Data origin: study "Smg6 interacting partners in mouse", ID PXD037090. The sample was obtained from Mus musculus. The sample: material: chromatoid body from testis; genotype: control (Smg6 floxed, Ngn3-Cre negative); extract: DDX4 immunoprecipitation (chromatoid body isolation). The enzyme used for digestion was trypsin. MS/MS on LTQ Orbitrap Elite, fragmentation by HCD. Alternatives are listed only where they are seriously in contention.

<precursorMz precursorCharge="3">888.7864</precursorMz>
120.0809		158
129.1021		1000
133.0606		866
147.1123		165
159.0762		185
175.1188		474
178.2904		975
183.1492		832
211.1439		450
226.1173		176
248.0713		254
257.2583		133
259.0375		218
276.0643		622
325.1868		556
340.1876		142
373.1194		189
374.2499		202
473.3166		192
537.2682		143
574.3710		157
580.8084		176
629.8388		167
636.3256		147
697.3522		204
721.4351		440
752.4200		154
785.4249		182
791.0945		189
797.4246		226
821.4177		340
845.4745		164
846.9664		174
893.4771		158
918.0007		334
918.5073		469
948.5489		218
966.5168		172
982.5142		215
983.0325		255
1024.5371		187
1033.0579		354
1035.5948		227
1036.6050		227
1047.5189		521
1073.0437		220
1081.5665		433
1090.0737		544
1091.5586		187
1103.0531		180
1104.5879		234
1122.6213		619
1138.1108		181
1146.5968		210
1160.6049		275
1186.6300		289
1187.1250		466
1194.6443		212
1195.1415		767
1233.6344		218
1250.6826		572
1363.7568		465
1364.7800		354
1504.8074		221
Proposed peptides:
1. DC[Carbamidomethyl]PLNTEAASNKLQSSNIFTVAKR 0.99
Error: +1.4 ppm | Backbone bonds with an ion: 17 of 23 | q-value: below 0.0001 | Protein match: AP-1 complex subunit beta-1 (Ap1b1, O35643) | Protein positions: 862-885 | Stretches of unproven order: D1-C2, S10-K12, N17-I18, A22-K23
Peak labels: 183.1492 is internal PL-CO; 1195.1415 is y22^2; 276.0643 is b2; 1122.6213 is y10; 1250.6826 is y11; 325.1868 is internal PLN; 1090.0737 is y20^2; 175.1188 is y1; 918.5073 is y17^2 M+1; 1187.1250 is y22-NH3^2 M+1; 1363.7568 is y12; 211.1439 is internal PL; 721.4351 is y6; 1081.5665 is y20-NH3^2; 1033.0579 is y19^2; 918.0007 is y17^2; 1186.6300 is y22-NH3^2; 248.0713 is a2; 1035.5948 is y9; 1036.6050 is y9 M+1; 948.5489 is y8; 1233.6344 is y11-NH3; 982.5142 is y18^2; 1146.5968 is y21^2; 374.2499 is y3; 473.3166 is y4; 373.1194 is b3; 1024.5371 is y19-NH3^2; 159.0762 is internal AS; 1138.1108 is y21-NH3^2; 846.9664 is y15^2; 120.0809 is F immonium; 574.3710 is y5